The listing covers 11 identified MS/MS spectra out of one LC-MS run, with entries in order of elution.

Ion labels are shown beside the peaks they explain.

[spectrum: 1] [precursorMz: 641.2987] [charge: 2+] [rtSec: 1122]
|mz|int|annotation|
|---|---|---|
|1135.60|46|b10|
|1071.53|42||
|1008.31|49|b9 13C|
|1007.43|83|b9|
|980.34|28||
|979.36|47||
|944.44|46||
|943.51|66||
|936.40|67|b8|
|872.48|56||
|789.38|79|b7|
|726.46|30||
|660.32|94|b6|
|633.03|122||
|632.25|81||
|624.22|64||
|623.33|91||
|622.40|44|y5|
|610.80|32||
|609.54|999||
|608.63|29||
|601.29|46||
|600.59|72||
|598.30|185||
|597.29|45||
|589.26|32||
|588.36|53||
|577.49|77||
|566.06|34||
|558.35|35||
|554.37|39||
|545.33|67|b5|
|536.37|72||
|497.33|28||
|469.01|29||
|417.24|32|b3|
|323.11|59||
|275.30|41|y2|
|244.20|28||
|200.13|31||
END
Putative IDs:
* RMEAGDEM[Oxidation]AKK [0.99]

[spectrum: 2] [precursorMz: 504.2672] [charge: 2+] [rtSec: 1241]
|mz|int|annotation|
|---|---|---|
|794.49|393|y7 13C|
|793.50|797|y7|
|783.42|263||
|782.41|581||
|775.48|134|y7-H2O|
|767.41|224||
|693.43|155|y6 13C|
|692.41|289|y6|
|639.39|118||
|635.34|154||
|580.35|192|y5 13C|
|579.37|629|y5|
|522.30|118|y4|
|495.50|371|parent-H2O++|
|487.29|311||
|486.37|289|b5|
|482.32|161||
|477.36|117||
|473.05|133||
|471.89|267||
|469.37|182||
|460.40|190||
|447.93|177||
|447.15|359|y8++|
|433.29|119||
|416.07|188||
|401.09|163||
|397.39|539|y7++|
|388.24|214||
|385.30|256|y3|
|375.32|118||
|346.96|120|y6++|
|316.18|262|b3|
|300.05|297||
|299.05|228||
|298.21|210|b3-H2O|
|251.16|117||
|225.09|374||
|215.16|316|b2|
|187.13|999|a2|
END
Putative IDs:
* DVTIGHHTK [0.99]

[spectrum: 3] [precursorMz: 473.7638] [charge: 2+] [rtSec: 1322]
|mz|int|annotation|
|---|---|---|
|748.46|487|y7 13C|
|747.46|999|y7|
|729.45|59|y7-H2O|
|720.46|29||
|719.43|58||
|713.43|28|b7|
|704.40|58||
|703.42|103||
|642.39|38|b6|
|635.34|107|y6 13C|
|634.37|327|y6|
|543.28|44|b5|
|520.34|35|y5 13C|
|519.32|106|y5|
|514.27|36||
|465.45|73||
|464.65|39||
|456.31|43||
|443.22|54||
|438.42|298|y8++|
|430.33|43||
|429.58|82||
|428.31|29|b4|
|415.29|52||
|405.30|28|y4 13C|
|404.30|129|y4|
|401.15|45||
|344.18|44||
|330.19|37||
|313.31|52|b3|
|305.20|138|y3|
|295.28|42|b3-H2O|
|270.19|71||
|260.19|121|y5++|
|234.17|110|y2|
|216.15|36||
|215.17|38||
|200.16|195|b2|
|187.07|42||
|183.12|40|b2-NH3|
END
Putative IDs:
* AKLDDVASK [0.99]

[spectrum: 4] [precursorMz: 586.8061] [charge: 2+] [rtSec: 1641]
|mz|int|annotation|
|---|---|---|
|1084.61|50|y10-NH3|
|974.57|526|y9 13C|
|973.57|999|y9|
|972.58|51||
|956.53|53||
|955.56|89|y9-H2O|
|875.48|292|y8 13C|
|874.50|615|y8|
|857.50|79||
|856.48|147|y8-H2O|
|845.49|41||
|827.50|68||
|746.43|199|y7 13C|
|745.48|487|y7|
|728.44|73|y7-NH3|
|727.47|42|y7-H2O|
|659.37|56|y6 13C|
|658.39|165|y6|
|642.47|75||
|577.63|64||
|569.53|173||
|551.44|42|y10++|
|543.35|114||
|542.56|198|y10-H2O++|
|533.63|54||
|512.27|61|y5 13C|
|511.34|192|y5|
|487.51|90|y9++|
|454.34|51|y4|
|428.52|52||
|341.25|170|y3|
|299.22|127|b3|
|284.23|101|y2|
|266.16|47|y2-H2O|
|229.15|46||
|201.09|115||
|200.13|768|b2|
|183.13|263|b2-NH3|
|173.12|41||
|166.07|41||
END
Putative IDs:
* AQVESFGLGHK [0.99]

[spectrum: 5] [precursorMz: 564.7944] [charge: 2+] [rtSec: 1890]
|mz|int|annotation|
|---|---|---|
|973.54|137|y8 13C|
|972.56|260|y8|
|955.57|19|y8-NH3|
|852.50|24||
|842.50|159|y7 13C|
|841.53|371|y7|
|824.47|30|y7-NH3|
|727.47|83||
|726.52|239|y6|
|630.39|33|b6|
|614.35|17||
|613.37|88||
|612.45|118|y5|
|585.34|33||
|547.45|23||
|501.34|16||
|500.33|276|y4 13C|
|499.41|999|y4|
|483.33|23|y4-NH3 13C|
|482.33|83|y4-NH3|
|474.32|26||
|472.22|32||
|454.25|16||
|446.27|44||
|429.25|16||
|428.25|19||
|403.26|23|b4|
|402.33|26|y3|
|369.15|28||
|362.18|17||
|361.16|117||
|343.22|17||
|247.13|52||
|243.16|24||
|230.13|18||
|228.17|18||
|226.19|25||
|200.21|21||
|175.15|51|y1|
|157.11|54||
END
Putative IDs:
* GVMDNIPQVR [0.99]

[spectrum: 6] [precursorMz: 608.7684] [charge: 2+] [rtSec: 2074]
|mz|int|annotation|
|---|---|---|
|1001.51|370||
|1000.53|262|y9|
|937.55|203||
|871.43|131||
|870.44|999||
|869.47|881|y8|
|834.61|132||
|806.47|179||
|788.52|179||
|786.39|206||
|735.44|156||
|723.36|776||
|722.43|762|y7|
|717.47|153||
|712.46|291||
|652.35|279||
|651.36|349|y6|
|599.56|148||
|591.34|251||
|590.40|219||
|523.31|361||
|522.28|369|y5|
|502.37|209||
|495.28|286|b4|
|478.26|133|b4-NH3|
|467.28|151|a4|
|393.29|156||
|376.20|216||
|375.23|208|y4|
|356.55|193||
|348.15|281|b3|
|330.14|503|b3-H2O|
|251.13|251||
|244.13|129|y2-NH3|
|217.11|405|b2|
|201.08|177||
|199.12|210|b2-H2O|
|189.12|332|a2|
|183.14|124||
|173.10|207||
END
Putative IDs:
* DTMFAEFGGNK [0.99]

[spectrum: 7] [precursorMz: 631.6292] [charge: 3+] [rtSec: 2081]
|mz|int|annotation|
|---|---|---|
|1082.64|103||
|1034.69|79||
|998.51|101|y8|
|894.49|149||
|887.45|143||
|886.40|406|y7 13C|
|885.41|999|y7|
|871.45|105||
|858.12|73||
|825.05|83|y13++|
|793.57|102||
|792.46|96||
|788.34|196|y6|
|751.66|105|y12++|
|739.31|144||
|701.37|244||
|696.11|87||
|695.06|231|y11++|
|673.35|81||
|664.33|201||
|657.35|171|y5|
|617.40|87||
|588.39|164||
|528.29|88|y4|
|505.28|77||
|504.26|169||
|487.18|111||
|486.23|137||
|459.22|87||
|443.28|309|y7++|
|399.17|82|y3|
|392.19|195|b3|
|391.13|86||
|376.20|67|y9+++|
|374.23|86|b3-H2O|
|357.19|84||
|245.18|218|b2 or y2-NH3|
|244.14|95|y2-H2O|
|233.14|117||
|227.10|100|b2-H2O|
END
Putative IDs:
* EDFIFDKIPMEEHDK [0.99]

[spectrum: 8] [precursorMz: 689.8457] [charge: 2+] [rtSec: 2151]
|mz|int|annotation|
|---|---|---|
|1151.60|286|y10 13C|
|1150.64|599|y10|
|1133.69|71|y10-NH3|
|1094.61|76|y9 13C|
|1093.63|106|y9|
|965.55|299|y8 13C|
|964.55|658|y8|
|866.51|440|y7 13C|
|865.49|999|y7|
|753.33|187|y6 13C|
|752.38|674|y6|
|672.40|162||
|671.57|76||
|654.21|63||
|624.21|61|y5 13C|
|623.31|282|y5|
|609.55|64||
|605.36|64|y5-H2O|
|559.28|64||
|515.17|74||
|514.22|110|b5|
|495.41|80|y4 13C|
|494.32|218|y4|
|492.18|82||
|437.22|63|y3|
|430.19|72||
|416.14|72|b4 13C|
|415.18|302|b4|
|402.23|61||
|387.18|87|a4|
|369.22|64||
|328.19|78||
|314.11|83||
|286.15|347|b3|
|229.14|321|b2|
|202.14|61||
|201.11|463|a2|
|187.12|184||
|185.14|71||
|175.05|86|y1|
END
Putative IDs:
* DLGEVIEEGYVR [0.99]

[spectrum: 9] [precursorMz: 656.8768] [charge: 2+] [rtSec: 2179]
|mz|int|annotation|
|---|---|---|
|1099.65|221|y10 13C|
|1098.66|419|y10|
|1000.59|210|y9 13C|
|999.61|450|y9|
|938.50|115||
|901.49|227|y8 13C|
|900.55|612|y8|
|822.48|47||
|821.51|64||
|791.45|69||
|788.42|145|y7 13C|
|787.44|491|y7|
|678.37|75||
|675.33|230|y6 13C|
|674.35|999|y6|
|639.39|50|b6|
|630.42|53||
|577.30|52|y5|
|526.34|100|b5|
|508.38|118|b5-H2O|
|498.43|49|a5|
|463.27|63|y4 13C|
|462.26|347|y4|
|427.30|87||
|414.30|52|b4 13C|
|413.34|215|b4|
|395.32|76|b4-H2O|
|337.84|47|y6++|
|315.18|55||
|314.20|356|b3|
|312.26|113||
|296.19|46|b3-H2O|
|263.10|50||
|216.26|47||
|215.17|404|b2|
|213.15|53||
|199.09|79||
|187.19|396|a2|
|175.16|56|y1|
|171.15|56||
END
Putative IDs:
* TIVVLLPDTGER [0.99]

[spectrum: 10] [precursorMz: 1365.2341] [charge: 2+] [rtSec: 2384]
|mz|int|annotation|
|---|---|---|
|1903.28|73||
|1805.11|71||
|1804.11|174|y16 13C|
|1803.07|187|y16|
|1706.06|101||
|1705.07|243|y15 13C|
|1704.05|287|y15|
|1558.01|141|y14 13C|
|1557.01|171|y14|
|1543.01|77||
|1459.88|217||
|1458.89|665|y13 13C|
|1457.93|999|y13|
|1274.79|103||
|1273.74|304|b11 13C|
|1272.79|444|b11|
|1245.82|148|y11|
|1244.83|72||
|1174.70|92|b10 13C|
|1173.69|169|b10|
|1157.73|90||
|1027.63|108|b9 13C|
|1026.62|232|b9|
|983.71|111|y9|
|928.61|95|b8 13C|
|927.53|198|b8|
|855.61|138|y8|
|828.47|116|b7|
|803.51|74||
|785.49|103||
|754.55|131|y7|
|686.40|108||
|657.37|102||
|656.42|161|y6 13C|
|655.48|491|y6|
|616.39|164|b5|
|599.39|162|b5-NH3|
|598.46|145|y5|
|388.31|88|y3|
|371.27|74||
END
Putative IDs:
* IKEMNPDVVFVPDYVQTVGPILQK [0.99]

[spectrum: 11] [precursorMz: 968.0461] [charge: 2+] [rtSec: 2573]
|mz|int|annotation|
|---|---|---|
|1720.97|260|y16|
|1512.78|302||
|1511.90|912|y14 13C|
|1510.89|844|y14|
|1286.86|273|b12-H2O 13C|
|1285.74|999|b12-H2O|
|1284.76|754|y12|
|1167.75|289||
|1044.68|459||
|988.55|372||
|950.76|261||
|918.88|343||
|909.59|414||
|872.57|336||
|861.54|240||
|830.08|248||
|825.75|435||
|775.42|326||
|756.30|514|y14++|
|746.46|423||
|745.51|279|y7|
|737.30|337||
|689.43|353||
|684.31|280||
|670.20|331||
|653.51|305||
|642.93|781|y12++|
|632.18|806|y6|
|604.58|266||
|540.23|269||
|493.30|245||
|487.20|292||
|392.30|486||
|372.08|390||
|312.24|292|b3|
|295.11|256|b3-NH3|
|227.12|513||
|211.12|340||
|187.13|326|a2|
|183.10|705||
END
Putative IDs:
* TIPLPEPEALEIGPIAFK [0.90]

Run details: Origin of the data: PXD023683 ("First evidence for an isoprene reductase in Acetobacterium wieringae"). Pooled cell aggregates bead-beaten, 30 kDa filter washed, FASP with DTT/iodoacetamide and trypsin; nanoLC C18 30 min gradient, Orbitrap Fusion Lumos positive ESI data-dependent acquisition, label-free. Recorded for this sample: organism: enrichment culture (Acetobacterium wieringae and Comamonas sp.); material: cells; medium: H2/bicarbonate minimal medium; treatment: no isoprene; time: 10 days. Protein digestion was performed with trypsin. The measurements used Orbitrap Fusion Lumos as the mass spectrometer and HCD for fragmentation. Fragment m/z values are accurate only to about 0.5.